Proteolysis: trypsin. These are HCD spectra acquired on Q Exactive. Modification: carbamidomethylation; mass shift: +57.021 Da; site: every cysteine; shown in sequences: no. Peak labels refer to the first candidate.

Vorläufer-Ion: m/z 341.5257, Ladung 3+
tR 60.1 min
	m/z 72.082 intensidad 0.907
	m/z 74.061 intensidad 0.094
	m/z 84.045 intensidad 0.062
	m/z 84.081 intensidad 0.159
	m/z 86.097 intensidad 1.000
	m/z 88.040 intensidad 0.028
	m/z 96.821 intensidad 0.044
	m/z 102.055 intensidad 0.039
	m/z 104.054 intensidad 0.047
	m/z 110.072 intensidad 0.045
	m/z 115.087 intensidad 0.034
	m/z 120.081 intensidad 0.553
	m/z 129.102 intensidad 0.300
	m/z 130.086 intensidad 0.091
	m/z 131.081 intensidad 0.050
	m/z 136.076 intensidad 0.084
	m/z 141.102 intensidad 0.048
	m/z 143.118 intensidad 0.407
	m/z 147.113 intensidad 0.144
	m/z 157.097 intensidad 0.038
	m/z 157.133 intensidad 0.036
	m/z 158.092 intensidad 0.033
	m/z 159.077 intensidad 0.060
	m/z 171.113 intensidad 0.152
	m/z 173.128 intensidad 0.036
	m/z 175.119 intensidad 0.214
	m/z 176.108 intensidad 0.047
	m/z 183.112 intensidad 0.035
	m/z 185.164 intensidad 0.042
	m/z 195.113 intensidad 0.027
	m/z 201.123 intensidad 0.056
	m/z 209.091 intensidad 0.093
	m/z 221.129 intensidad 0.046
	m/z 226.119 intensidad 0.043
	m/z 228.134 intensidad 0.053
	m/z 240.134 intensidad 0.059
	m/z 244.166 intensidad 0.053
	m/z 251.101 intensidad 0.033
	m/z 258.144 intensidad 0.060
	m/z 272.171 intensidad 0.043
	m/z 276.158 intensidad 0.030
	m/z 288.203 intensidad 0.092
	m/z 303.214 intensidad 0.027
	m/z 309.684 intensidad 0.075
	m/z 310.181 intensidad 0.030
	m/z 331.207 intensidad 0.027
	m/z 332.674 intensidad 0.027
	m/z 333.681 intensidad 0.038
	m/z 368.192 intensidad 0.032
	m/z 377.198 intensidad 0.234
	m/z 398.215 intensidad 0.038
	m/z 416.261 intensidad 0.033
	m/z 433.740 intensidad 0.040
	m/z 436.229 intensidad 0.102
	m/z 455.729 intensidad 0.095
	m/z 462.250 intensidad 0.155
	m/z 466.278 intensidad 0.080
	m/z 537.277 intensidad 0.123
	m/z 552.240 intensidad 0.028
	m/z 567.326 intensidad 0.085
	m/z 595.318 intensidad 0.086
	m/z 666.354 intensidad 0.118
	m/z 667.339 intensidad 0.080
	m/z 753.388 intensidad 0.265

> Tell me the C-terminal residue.
R, arginine.

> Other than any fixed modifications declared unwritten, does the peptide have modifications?
Modifications to report: none.

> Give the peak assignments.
[(175.119, "y1 +R"), (303.214, "y2 +K"), (466.278, "y3 +Y"), (595.318, "y4 +E"), (666.354, "y5 +A"), (333.681, "y5++"), (753.388, "y6 +S"), (377.198, "y6++"), (433.740, "y7++ +L"), (462.250, "y8++ +G"), (157.097, "b2 +VG"), (158.092, "y1-NH3"), (368.192, "y6-H2O++"), (129.102, "a2"), (131.081, "SA-CO internal"), (143.118, "GL-CO internal"), (159.077, "SA internal"), (171.113, "GL internal"), (173.128, "LS-CO internal"), (183.112, "LS-H2O internal"), (201.123, "LS internal"), (240.134, "GLS-H2O internal"), (258.144, "GLS internal"), (72.082, "imm(V)"), (84.045, "imm(E-H2O)"), (84.081, "imm(K-NH3)"), (86.097, "imm(L/I)"), (102.055, "imm(E)"), (136.076, "imm(Y)")]

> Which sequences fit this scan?
1. VGLSAEYKR [confident, 99%]

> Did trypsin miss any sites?
1; cleavage was missed after K8.

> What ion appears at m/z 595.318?
The peak at m/z 595.318 is the ion y4, which here means the last 4 residues (EYKR), charge 1+.

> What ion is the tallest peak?
What appears at m/z 86.097 is imm(L/I), namely the immonium ion of leucine or isoleucine.

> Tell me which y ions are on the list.
y1, y2, y3, y4, y5, y6, y7 and y8.